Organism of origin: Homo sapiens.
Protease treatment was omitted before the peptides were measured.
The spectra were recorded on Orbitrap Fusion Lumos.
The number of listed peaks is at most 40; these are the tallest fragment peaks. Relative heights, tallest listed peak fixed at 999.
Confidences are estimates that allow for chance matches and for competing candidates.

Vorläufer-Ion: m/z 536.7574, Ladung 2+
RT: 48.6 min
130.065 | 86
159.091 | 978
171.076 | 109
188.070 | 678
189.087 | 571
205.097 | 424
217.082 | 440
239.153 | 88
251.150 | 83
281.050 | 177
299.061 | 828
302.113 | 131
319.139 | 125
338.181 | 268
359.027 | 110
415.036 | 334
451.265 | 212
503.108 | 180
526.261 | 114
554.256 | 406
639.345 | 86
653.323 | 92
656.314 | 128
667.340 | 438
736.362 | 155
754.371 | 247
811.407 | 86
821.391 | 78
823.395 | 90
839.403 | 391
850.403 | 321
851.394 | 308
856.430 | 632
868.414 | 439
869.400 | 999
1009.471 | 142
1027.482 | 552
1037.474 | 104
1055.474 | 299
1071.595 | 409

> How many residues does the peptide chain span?
It has 9 residues.

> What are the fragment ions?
{"205.10": "y1 +W", "319.14": "y2 +N", "656.31": "y5 +HIS", "856.43": "y7 +SL", "217.08": "b2 +SE", "554.26": "b5 +SLH", "667.34": "b6 +I", "754.37": "b7 +S", "868.41": "b8 +N", "302.11": "y2-NH3", "839.40": "y7-NH3", "736.36": "b7-H2O", "850.40": "b8-H2O", "851.39": "b8-NH3", "189.09": "a2", "526.26": "a5", "639.35": "a6", "251.15": "int. LH", "338.18": "int. SLH", "451.27": "int. SLHI", "159.09": "immonium W"}

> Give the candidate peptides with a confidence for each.
1. SESLHISNW (prob. 99%)

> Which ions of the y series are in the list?
y1, y2, y5 and y7.